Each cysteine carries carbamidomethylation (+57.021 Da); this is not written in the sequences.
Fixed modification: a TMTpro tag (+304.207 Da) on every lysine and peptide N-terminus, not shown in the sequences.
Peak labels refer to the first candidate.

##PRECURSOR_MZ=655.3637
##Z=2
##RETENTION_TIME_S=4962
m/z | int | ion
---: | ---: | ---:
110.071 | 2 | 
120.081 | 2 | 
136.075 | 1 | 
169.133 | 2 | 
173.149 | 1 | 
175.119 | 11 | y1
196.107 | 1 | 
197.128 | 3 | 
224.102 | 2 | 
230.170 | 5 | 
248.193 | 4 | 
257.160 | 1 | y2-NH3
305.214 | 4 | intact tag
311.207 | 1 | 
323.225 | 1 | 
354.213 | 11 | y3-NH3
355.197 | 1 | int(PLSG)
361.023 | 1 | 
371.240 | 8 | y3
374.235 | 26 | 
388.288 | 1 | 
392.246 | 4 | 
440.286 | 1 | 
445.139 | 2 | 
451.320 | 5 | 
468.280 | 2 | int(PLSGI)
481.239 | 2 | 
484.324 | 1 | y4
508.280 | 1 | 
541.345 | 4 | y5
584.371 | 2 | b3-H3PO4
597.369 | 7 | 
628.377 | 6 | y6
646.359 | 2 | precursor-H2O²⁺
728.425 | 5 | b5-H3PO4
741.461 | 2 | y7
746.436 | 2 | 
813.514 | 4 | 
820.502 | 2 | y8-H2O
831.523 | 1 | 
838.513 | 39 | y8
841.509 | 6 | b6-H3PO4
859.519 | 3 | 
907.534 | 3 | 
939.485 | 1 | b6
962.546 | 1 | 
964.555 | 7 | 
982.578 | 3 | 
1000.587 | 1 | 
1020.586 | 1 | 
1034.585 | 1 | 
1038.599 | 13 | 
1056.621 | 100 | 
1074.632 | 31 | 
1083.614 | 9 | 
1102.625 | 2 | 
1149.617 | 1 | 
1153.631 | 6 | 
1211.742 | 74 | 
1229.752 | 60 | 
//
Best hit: S(+79.97)PLSGIPVR
ID confidence: near certain, 99%
Could also be: none in contention
Modifications: phosphorylation on S1; Elemental formula: C49[13C]7H98N13[15N]2O18P; Calculated monoisotopic mass: 1308.7127 Da; Explained intensity: 22%; Cleavages seen: 7 of 8; Residues whose order the peaks leave open: P7-V8

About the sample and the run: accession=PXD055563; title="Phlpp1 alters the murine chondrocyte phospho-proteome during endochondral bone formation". Organism: Mus musculus. Recorded for this sample: material: chondrocytes; extract: phosphopeptide enriched (Fe-NTA); fraction: 11. Digestion: trypsin. Instrument: Orbitrap Fusion Lumos.